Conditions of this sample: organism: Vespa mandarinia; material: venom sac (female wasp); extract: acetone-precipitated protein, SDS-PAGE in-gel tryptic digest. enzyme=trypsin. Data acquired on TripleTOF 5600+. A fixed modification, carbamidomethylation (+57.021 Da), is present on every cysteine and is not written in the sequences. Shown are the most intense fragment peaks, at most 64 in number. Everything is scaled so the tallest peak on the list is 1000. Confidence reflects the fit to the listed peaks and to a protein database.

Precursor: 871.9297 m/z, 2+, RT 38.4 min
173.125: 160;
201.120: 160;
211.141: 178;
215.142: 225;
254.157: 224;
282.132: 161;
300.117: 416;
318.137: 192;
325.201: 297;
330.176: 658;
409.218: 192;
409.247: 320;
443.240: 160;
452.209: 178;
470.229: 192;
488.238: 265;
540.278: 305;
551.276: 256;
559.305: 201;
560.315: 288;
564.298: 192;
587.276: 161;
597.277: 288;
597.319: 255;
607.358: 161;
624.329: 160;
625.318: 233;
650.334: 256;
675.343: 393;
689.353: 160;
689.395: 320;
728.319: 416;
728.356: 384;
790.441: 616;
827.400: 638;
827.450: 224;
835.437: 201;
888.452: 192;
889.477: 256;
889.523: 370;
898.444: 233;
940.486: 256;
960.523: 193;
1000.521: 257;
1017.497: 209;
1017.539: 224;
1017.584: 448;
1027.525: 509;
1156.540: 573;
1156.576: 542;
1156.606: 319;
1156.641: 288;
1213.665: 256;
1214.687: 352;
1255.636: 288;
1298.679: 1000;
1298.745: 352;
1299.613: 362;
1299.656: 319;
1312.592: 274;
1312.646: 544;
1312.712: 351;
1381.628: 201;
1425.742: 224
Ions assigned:
ion	m/z
y4	540.28
y6	728.32
y7	827.40
y8	940.49
y9	1027.53
y10	1156.58
y11	1255.64
y12	1312.65
y13	1425.74
b3	318.14
b5	488.24
b3-H2O	300.12
b5-H2O	470.23
b9-H2O	898.44
Sequences that fit:
  STELGVESIVMGMPHR (very high, 99%)
Elemental formula: C73H123N21O24S2
Mass error: -2.5 ppm
Cleavages seen: 9 of 15
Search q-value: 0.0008
Observed mass: 1741.845 Da